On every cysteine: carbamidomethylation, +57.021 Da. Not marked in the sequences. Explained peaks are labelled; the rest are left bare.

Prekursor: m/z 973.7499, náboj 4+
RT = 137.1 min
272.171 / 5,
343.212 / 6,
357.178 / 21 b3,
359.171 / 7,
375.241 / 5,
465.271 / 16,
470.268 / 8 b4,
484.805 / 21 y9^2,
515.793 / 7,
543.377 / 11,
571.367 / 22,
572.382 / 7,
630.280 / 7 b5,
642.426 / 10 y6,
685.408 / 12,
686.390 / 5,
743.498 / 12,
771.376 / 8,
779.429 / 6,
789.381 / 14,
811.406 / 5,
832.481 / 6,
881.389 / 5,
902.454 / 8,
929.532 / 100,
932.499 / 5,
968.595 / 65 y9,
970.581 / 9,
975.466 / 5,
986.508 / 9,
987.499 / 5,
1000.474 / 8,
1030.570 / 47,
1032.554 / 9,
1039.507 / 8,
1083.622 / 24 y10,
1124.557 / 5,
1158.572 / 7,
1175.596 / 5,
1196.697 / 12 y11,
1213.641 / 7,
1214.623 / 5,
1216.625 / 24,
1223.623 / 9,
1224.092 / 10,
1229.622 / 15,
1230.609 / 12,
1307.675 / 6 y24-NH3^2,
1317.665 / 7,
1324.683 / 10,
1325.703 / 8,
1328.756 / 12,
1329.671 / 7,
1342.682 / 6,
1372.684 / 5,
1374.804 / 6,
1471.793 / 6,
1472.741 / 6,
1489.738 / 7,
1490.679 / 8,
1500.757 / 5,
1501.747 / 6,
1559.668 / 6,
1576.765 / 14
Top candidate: DLQLCSETASGVDVGGQHEWGELVQLDPQTVGVIVR
Certainty: 0.60
Neutral mass: 3890.970 Da

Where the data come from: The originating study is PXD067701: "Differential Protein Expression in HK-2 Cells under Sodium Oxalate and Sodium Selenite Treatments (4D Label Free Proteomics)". The sample derives from Homo sapiens. The sample: strain: HK-2; material: cells. Proteolysis: trypsin. The instrument in this experiment was Q Exactive; ions were fragmented by HCD.